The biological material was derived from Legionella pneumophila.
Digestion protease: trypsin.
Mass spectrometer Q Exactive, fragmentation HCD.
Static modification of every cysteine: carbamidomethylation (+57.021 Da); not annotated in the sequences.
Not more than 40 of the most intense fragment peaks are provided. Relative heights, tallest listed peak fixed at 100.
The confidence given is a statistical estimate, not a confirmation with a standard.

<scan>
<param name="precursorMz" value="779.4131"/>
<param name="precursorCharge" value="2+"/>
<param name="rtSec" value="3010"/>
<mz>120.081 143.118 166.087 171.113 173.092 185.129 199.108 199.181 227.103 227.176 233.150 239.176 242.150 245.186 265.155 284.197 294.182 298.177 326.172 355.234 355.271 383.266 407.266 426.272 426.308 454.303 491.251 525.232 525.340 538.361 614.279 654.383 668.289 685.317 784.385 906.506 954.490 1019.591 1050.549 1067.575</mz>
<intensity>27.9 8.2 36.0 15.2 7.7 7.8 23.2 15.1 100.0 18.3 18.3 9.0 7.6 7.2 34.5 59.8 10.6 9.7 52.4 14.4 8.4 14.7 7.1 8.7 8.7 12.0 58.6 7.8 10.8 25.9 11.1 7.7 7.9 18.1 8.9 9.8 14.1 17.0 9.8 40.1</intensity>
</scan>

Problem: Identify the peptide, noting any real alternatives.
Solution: GLLVAAEEGNLPEVF
Posterior probability: 0.99

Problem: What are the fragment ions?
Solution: immonium F (120.081); a2 (143.118); y1 (166.087); b2 (171.113); int(PE-28) (199.108); int(LL-28) (199.181); int(PE) (227.103); int(LL) (227.176); int(VAA) (242.150); y2 (265.155); b3 (284.197); int(PEV) (326.172); int(LVAA) (355.234); a4 (355.271); b4 (383.266); a5 (426.308); b5 (454.303); y4 (491.251); b6 (525.340); b7 (654.383); b10 (954.490); b11-17 (1050.549); b11 (1067.575)

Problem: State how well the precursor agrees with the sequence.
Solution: By calculation the m/z is 779.4116, which means an error of +1.9 ppm.